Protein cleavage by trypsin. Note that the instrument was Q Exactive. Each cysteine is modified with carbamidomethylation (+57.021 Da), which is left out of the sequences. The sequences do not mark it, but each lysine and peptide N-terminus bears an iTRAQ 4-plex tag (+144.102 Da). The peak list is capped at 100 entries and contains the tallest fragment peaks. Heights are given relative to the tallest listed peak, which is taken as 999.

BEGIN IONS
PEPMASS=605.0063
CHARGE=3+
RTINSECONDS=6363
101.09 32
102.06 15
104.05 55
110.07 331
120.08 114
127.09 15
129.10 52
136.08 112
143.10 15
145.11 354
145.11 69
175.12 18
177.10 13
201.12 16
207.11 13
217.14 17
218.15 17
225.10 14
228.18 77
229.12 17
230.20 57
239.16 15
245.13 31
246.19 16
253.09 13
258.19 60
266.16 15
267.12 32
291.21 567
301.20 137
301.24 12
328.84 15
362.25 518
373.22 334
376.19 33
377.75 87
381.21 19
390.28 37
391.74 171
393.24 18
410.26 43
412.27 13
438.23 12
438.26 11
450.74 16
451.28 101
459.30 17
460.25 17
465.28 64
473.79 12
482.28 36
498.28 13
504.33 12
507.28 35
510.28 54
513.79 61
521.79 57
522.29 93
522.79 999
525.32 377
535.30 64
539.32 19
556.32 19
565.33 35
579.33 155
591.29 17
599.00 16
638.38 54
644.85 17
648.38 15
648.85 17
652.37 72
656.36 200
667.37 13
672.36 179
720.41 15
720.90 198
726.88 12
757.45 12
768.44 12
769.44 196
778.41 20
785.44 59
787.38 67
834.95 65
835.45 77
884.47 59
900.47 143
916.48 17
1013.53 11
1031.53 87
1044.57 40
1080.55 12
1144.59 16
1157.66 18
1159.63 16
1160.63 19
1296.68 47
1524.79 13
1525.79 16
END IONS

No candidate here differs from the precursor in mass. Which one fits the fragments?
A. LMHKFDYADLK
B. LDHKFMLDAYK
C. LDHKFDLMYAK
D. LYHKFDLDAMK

Option C, LDHKFDLMYAK.

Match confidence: confident, 99%
Peak assignments: 291.21 is y1 | 362.25 is y2 | 525.32 is y3 | 656.36 is y4 | 769.44 is y5 | 884.47 is y6 | 1031.53 is y7 | 652.37 is y8²⁺ | 720.90 is y9²⁺ | 778.41 is y10²⁺ | 258.19 is b1 | 373.22 is b2 | 510.28 is b3 | 391.74 is b4²⁺ | 465.28 is b5²⁺ | 1044.57 is b6 | 522.79 is b6²⁺ | 1157.66 is b7 | 579.33 is b7²⁺ | 644.85 is b8²⁺ | 513.79 is b6-H2O²⁺ | 230.20 is a1 | 482.28 is a3 | 599.00 is p-H2O³⁺ | 201.12 is internal DL-CO | 217.14 is internal LM-CO | 225.10 is internal DH-CO | 229.12 is internal DL | 245.13 is internal LM | 253.09 is internal DH | 376.19 is internal FDL | 410.26 is internal HK | 535.30 is internal KFD | 648.38 is internal KFDL | 672.36 is internal DHKF | 104.05 is immonium M | 110.07 is immonium H | 120.08 is immonium F | 136.08 is immonium Y | 145.11 is intact tag